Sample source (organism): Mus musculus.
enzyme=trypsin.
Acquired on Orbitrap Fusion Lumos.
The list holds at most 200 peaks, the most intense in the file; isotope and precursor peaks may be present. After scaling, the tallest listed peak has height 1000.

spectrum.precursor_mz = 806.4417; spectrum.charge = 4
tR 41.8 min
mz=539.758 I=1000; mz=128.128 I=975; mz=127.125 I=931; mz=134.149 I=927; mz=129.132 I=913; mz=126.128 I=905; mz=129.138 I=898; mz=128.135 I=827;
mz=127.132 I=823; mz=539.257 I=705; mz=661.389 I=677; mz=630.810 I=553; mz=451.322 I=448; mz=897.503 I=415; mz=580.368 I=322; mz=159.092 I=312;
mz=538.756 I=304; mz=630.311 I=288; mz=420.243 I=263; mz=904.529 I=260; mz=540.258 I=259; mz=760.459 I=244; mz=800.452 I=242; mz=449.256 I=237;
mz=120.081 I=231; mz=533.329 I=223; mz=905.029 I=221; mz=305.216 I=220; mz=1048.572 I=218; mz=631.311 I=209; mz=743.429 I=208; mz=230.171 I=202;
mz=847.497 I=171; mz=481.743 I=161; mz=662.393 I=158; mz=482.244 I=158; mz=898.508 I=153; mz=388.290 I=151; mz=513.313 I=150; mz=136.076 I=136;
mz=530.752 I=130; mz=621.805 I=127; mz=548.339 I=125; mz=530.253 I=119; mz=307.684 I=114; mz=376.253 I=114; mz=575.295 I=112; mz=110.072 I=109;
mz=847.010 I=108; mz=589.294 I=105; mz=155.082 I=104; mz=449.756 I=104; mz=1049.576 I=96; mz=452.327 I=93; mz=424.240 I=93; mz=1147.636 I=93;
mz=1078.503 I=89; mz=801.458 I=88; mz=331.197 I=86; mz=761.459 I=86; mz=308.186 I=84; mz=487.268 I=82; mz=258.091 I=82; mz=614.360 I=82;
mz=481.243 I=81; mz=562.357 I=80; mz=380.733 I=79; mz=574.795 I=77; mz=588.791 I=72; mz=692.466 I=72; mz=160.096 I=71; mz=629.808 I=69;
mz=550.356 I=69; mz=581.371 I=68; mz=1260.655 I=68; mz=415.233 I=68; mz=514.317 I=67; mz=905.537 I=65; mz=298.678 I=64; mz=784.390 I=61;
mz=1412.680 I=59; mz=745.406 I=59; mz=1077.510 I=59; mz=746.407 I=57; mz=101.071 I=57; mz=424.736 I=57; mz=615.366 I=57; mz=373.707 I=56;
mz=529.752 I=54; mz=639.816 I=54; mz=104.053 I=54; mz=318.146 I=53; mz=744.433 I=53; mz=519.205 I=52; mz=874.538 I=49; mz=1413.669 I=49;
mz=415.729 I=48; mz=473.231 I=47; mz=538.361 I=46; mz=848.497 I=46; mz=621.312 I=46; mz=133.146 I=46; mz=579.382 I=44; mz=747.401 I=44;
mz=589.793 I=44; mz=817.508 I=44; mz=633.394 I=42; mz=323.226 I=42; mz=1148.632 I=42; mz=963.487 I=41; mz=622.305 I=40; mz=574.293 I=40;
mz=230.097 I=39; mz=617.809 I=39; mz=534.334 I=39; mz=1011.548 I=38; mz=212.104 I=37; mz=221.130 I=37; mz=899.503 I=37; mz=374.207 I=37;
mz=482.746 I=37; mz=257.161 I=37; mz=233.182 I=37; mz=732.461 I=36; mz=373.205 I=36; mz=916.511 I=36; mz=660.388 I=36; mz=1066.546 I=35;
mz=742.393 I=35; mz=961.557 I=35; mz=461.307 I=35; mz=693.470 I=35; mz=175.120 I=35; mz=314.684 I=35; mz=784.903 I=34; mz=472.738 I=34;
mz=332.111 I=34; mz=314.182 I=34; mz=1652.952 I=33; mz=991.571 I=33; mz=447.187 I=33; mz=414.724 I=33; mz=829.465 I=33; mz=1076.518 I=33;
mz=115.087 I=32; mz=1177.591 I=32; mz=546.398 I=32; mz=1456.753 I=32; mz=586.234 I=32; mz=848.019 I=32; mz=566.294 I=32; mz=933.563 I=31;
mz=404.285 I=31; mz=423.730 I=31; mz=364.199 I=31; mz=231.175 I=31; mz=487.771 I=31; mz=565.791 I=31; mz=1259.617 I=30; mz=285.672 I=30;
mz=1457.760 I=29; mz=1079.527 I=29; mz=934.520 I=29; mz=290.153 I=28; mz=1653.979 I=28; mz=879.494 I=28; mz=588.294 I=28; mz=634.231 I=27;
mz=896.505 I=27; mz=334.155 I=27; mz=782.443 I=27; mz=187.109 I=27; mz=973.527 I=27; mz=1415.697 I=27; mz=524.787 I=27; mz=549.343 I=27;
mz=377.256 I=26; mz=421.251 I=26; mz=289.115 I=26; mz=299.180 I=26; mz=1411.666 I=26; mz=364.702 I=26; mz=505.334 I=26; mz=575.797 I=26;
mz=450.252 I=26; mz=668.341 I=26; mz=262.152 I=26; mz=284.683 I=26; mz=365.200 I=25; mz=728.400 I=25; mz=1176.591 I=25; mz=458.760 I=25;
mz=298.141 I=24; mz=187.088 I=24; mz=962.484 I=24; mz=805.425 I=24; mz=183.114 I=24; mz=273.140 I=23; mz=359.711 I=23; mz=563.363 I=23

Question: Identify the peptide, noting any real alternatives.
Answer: [TMTpro]-DIQVSSGGVLK[TMTpro]DPC[Carbamidomethyl]FNPGYEK[TMTpro] [99%]

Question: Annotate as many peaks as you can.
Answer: 128.128 tag reporter, 127.125 tag reporter, 134.149 tag reporter, 129.132 tag reporter, 126.128 tag reporter, 129.138 tag reporter, 128.135 tag reporter, 127.132 tag reporter, 661.389 b3, 451.322 y1, 897.503 y5, 580.368 y2, 420.243 b1, 904.529 b12 2+, 760.459 b4, 800.452 y4, 449.256 y5 2+, 120.081 F immonium, 533.329 b2, 905.029 b12 2+ iso1, 305.216 intact tag, 1048.572 b8, 743.429 y3, 847.497 b5, 662.393 b3 iso1, 898.508 y5 iso1, 136.076 Y immonium, 847.010 b11 2+, 449.756 y5 2+ iso1, 1049.576 b8 iso1, 452.327 y1 iso1, 1147.636 b9, 801.458 y4 iso1, 761.459 b4 iso1, 562.357 y2-H2O, 581.371 y2 iso1, 905.537 b12 2+ iso2, 101.071 Q immonium, 318.146 internal-PGY, 744.433 y3 iso1, 519.205 internal-PC[Carbamidomethyl]FN, 848.497 b5 iso1, 133.146 tag reporter, 633.394 a3, 1148.632 b9 iso1, 534.334 b2 iso1, 1011.548 y6, 732.461 a4, 916.511 b6-H2O, 447.187 internal-PGYE, 934.520 b6, 879.494 y5-H2O, 782.443 y4-H2O, 973.527 b7-H2O, 1415.697 y9, 289.115 internal-SSGG, 505.334 a2, 805.425 internal-K[TMTpro]DPC[Carbamidomethyl], 563.363 y2-H2O iso1